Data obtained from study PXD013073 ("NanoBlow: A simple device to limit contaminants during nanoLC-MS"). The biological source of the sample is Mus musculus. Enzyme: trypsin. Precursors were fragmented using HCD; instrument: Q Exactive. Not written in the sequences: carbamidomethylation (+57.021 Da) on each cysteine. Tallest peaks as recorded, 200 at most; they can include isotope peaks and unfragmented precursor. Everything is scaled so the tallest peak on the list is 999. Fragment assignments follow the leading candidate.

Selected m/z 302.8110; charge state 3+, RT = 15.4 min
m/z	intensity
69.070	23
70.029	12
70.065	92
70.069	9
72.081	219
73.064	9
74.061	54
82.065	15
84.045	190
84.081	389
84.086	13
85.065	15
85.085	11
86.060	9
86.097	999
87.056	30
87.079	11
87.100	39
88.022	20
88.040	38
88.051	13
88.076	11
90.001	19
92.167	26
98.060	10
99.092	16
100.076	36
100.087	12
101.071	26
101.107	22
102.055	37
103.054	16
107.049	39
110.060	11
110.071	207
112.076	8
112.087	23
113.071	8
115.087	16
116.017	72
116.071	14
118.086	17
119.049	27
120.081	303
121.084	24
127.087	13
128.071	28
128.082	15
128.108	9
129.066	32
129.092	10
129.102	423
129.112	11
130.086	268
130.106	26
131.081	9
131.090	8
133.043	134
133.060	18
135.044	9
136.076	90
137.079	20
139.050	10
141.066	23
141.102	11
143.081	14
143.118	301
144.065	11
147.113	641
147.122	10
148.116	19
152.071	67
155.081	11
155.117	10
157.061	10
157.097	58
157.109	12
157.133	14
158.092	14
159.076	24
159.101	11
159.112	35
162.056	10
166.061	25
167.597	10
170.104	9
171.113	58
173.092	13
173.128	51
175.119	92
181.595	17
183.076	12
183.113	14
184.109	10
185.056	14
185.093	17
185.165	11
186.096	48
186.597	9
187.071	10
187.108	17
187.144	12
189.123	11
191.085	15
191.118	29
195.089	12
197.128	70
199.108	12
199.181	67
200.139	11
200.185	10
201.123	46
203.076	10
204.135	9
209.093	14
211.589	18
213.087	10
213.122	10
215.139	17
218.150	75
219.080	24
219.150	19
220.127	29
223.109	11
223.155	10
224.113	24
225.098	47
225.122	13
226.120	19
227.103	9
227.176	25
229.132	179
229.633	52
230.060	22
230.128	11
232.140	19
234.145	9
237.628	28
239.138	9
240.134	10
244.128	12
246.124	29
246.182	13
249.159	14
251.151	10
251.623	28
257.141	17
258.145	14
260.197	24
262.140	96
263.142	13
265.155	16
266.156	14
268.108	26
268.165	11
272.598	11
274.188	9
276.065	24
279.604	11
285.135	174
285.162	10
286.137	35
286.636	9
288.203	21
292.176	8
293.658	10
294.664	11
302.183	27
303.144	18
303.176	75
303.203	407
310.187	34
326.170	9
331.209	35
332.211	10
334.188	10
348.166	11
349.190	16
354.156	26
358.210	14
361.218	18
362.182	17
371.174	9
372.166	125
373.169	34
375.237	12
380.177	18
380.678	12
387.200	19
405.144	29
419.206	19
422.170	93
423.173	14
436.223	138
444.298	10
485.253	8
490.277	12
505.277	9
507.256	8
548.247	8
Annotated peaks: [(74.061, "y(1)^2"), (84.081, "imm K-17"), (85.085, "imm K-17 M+1"), (86.097, "imm L/I"), (87.100, "imm L/I M+1"), (88.040, "imm D"), (101.107, "imm K"), (110.071, "imm H"), (120.081, "imm F"), (121.084, "imm F M+1"), (129.102, "y(1)-18"), (130.086, "y(1)-17"), (130.106, "y(1)-18 M+1"), (131.090, "y(1)-17 M+1"), (133.043, "imm C(cam)"), (147.113, "y(1)"), (148.116, "y(1) M+1"), (173.128, "int(SL-28)"), (183.113, "int(SL-18)"), (201.123, "int(SL)"), (203.076, "y(3)-17^2"), (211.589, "y(3)^2"), (225.098, "int(HS)"), (244.128, "y(2)-18"), (257.141, "a(2)"), (262.140, "y(2)"), (263.142, "y(2) M+1"), (276.065, "int(CD)"), (285.135, "b(2)"), (286.137, "b(2) M+1"), (354.156, "b(3)-18"), (371.174, "y(6)-18^2"), (372.166, "b(3)"), (373.169, "b(3) M+1"), (380.177, "y(6)^2"), (380.678, "y(6)^2 M+1"), (405.144, "y(3)-17"), (422.170, "y(3)"), (423.173, "y(3) M+1"), (485.253, "b(4)")]
Candidate: FHSLCDK
Est. probability: 0.98
Modifications: only the fixed ones
Error: +5.1 ppm
Protein: Thioredoxin (Txn, P10639)
Protein positions: 42-48
Peptide ends: one end was not made by the enzyme
Order not shown by the fragments: none